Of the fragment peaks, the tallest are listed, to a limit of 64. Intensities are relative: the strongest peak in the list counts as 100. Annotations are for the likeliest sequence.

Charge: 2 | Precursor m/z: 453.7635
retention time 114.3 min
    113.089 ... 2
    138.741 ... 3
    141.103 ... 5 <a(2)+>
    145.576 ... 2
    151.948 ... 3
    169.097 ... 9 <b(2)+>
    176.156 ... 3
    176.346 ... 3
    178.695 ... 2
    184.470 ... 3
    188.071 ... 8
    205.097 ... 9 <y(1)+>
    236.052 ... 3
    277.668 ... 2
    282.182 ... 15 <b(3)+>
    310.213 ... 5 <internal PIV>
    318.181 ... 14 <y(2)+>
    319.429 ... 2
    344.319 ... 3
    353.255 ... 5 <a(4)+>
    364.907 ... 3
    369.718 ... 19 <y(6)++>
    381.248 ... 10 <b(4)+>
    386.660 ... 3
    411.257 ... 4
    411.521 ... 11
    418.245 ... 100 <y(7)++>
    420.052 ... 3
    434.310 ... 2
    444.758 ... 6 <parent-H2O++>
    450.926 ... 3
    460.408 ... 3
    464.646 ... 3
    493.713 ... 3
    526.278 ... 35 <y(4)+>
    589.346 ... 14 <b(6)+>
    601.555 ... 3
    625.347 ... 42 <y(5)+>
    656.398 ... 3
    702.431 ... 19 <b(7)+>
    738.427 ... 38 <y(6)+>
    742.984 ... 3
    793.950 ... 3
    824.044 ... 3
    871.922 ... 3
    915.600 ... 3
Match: APIVAHLW
Estimated confidence: very high, 98%
PTMs: none; Molecular formula: C45H67N11O9; Precursor mass error: +0.1 ppm; Protein: Carnitine O-palmitoyltransferase 1, liver isoform (CPT1A, P50416); Order taken from the database: A5-H6

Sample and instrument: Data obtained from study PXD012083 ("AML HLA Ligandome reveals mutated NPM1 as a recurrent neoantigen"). The sample analysed here came from Homo sapiens. Conditions of this sample: material: peripheral blood mononuclear cells; clinical group: acute myeloid leukemia; extract: HLA-bound peptides (immunoprecipitation). Protease digestion: not performed. Note that fragmentation was by CID.